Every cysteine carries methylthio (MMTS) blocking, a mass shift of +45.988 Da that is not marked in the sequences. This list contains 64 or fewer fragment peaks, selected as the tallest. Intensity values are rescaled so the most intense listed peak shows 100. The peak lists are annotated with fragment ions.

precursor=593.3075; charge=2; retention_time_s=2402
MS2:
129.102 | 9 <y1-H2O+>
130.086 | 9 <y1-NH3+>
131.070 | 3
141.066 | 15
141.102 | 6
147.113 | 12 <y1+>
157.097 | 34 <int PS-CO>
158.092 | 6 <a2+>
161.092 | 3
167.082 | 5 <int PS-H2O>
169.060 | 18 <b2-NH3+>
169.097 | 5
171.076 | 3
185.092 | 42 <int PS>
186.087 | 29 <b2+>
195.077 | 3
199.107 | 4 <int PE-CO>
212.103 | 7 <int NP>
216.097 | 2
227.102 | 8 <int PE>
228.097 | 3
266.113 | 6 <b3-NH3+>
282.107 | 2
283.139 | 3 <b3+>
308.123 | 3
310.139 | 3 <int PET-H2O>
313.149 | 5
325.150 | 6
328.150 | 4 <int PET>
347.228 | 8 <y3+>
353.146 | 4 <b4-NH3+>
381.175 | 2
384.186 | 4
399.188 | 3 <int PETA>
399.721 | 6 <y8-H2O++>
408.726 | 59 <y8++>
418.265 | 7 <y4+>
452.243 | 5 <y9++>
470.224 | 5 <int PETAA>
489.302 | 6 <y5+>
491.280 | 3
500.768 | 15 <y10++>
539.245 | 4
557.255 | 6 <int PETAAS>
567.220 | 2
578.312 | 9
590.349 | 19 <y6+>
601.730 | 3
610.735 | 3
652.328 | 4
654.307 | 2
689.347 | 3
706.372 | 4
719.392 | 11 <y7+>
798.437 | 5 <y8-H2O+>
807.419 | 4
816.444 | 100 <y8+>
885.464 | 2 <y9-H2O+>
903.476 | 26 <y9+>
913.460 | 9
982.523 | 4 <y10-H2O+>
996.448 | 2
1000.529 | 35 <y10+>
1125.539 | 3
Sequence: ANPSPETAASLK [very strong]
Modifications: none | Error: -2.8 ppm | Bond coverage: 9 of 11 | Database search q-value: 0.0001 | Residues whose order the peaks leave open: A1-N2, S10-L11

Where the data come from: The sample was prepared from Marchantia polymorpha. The peptides result from digestion with trypsin. Peptides were fragmented with HCD and the spectra were recorded on Orbitrap Exploris 480.